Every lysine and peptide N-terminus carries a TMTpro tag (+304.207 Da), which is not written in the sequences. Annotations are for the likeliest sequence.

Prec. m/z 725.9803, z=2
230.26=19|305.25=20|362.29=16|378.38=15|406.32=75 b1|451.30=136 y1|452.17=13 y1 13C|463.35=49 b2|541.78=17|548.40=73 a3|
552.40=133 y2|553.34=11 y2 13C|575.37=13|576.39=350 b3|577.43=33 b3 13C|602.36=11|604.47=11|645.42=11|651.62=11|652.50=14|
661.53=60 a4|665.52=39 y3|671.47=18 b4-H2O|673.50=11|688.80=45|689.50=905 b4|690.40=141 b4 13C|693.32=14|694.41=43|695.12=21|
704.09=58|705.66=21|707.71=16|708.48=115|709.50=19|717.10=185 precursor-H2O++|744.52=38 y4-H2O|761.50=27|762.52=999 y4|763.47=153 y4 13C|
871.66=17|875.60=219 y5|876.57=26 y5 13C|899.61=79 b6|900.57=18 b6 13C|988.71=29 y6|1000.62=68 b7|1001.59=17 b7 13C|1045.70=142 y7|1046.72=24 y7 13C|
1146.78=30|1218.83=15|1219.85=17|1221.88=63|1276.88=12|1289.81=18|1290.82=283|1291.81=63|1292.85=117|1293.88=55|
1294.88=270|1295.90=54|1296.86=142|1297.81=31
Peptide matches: {"TGLLPLTK": 0.99}
PTMs: only the fixed ones; Calculated mass: 1449.9416 Da; Error: +3.1 ppm; Intensity explained: 70%; Backbone bonds with an ion: 7 of 7; Species: Drosophila melanogaster; Neutral mass: 1449.946 Da

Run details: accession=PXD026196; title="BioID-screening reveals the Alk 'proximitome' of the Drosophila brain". Species: Drosophila melanogaster. Streptavidin pull-down of biotinylated proteins from larval brains, on-bead LysC/trypsin digestion, TMTpro labelling, high-pH reversed-phase fractionation; nanoLC C18 on Orbitrap Fusion Lumos, data-dependent SPS-MS3 reporter quantitation. Sample conditions: material: larval brain; extract: streptavidin pull-down of biotinylated proteins. The proteins were cleaved with trypsin. Fragmentation: CID; instrument: Orbitrap Fusion Lumos. Fragment tolerance: 0.5 m/z.